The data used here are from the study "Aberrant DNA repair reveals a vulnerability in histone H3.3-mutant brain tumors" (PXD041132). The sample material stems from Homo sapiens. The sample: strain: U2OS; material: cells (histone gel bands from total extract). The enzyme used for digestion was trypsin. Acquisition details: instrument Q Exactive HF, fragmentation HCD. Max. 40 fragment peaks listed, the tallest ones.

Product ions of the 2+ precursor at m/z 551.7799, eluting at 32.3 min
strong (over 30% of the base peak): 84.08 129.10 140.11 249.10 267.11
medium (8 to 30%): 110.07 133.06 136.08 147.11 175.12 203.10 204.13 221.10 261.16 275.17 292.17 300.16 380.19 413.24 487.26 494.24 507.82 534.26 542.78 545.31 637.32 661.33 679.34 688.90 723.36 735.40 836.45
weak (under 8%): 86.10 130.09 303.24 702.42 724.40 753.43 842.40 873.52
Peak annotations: 84.08 is imm(K-NH3), 86.10 is imm(L/I), 110.07 is imm(H), 133.06 is y1, 136.08 is imm(Y), 249.10 is b2-H2O, 261.16 is y2, 267.11 is b2, 380.19 is b3, 413.24 is internal-IDK[Propionyl], 487.26 is y7^2+, 542.78 is parent-H2O^2+, 661.33 is b5-H2O, 679.34 is b5, 723.36 is y5, 836.45 is y6, 842.40 is b6
Putative peptide: EHIDK[Propionyl]YKN (strong, 90%)
Calculated monoisotopic mass: 1101.5455 Da
Intensity explained: 45%
Backbone bonds with an ion: 6 of 7
Protein match: Medium-chain specific acyl-CoA dehydrogenase, mitochondrial (ACADM, P11310)
Location: 414-421
Observed mass: 1101.545 Da
Stretches of unproven order: D4-K5